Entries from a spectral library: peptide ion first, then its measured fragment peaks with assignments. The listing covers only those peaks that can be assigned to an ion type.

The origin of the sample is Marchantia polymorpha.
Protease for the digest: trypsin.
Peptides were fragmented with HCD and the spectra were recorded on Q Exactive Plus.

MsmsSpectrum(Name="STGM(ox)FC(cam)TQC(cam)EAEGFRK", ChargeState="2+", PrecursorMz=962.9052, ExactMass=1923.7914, peak_list=[(228.099, 6, "b3-18"), (246.109, 8, "b3"), (393.146, 8, "b4"), (507.303, 15, "y4"), (707.380, 10, "y6"), (766.832, 8, "y12^2+"), (836.860, 12, "y14-64^2+"), (868.862, 15, "y14^2+"), (930.900, 100, "p-64^2+"), (953.883, 15, "p-18^2+"), (996.445, 16, "y8"), (1124.508, 7, "y9"), (1225.547, 15, "y10"), (1385.578, 17, "y11")])
Confidence in the match: 99%

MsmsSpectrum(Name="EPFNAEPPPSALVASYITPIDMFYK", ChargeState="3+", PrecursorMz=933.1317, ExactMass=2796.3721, peak_list=[(120.081, 16, "imm. F"), (130.086, 6, "y1-17"), (136.075, 44, "imm. Y"), (147.112, 12, "y1"), (185.164, 7, "internal-LV-28"), (213.159, 11, "internal-LV"), (215.138, 6, "internal-IT"), (251.100, 6, "internal-SY"), (310.175, 14, "y2"), (326.170, 18, "internal-PID"), (379.195, 7, "internal-PPPS"), (450.231, 13, "internal-PPPSA"), (470.203, 13, "b4-18"), (541.239, 37, "b5-18"), (559.251, 10, "b5"), (563.317, 24, "internal-PPPSAL"), (588.283, 22, "y4"), (604.276, 12, "internal-PIDMF"), (670.281, 16, "b6-18"), (688.292, 45, "b6"), (703.305, 13, "y5"), (767.337, 8, "b7-18"), (785.342, 12, "b7"), (913.446, 100, "y7"), (1014.492, 82, "y8"), (1047.043, 8, "y19-17^2+"), (1048.473, 12, "b10-18"), (1119.497, 6, "b11-18"), (1127.577, 74, "y9"), (1137.517, 75, "b11"), (1250.601, 36, "b12"), (1290.641, 27, "y10"), (1377.671, 38, "y11"), (1448.705, 30, "y12"), (1547.785, 8, "y13")])
Confidence in the match: 95%